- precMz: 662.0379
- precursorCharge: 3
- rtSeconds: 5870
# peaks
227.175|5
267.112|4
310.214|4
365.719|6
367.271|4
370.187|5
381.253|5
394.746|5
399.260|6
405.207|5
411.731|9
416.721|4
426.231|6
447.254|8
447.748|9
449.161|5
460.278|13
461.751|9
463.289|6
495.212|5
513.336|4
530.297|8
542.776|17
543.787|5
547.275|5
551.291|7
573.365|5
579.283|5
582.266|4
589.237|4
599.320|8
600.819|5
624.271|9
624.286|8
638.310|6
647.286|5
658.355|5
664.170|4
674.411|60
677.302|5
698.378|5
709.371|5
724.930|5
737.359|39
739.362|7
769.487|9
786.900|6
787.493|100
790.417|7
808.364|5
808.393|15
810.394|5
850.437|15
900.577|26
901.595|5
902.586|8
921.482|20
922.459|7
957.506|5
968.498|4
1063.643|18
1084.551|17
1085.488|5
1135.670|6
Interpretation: unknown

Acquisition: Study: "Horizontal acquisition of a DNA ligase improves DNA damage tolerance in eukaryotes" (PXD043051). The biological source of the sample is Adineta vaga. Experimental condition: material: whole animal soluble protein extract. Proteins were proteolysed with trypsin. The instrument was timsTOF Pro.